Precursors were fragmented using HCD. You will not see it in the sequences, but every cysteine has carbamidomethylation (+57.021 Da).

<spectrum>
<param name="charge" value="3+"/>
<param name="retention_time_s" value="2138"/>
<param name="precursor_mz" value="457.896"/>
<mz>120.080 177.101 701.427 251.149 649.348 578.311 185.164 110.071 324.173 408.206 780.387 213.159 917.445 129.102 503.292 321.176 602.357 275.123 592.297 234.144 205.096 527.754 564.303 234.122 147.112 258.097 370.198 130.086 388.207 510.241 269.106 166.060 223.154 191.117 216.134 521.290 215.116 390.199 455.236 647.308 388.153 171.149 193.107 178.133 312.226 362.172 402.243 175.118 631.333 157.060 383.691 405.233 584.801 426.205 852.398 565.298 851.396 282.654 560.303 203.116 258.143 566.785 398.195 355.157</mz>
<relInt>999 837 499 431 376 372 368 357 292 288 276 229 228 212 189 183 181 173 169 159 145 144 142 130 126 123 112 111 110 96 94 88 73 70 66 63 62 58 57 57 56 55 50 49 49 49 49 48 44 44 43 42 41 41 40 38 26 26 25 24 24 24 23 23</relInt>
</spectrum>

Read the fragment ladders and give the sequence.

The precursor at m/z 457.896 with charge 3+ has a neutral mass of 1370.666 Da.

y series, reading in from the C-terminus, initial value water plus a proton (19.018):
y1 147.112: +128.094 = K
y2 234.144: +87.032 = S
y3 321.176: +87.032 = S
y4 408.206: +87.030 = S
y5 521.290: +113.084 = L/I
y6 578.311: +57.021 = G
y7 649.348: +71.037 = A
y8 780.387: +131.039 = M
y9 917.445: +137.058 = H
Remaining mass between the last y ion and MH+: 454.23 = a gap of unknown composition

The b series goes from the N-terminus, and its starting value is a proton (1.007):
b2 205.096: +204.089 = perhaps F + G (order unknown)
b4 455.236: +250.140 = perhaps H + L/I (order unknown)
b5 592.297: +137.061 = H
b ion 851.396: +259.099 = perhaps C(+57.02) + V, or M + Q (order unknown)

The steps fix (204.089 Da)(250.140 Da)HMAGLSSSK, where a mass stands for residues that they leave open. Mass does not tell L from I, so L stands for either.

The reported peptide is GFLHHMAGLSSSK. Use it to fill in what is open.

204.089 Da is GF, whose residues add up to 204.090.
250.140 Da is LH, whose residues add up to 250.143.
The whole peptide comes to 1370.677 Da, against 1370.666 measured.

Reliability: 0.99
Identified fragments: immonium F 120.08, a2 177.10, LH internal 251.15, y7 649.35, y6 578.31, immonium H 110.07, y4 408.21, y8 780.39, y9 917.45, y1-H2O 129.10, y3 321.18, HH internal 275.12, b5 592.30, y2 234.14, b2 205.10, y10²⁺ 527.75, a5 564.30, y1 147.11, y1-NH3 130.09, LHH internal 388.21, HM internal 269.11, LH-CO internal 223.15, y2-H2O 216.13, y5 521.29, y4-H2O 390.20, b4 455.24, b6²⁺ 362.17, y7-H2O 631.33, b8²⁺ 426.21, b8 851.40, y6-H2O 560.30, GLS internal 258.14